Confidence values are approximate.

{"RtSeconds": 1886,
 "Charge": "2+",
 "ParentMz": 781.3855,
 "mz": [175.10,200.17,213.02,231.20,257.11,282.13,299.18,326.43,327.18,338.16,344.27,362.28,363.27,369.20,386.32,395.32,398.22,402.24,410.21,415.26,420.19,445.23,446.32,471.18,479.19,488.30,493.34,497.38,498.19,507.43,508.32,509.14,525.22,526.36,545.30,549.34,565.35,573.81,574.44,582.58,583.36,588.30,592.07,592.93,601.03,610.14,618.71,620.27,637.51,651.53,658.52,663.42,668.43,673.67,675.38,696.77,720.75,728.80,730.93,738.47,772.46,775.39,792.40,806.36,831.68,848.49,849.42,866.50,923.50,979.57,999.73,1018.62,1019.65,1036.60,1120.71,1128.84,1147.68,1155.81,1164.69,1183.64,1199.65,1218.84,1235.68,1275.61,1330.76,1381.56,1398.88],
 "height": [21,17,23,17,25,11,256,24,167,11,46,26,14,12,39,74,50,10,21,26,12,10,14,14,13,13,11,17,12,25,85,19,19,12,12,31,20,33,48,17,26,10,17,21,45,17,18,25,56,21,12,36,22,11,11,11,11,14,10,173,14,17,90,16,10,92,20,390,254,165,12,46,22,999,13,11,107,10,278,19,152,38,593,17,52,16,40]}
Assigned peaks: 175.10 = y1 | 395.32 = y3 | 637.51 = y5 | 738.47 = y6 | 866.50 = y7 | 979.57 = y8 | 1036.60 = y9 | 1164.69 = y10 | 1235.68 = y11 | 1398.88 = y12 | 327.18 = b2 | 398.22 = b3 | 583.36 = b5 | 620.27 = y5-NH3 | 848.49 = y7-H2O | 1018.62 = y9-H2O | 1147.68 = y10-NH3 | 565.35 = b5-H2O | 299.18 = a2 | 668.43 = a6 | 508.32 = y4 or b4-H2O
Candidate sequences:
- YYAQGIQTELGYR	0.99
Modified residues: none | Calculated mass: 1560.7573 Da | Backbone bonds with an ion: 10 of 12 | Residues the ladder does not order: E9-L10, G11-Y12

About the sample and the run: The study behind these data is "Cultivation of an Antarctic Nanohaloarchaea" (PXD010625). Conditions of this sample: run type: fraction series; organism: Candidatus Nanohaloarchaeum antarcticus with Halorubrum lacusprofundi (enrichment co-culture); material: cells (whole cell protein extract); extract: SDS-PAGE gel slice, in-gel trypsin digest; fraction: gel slice 95-175 kDa. The digesting enzyme was trypsin. Spectrometer: Orbitrap Fusion Lumos. Expect fragment mass errors of up to 0.5 m/z.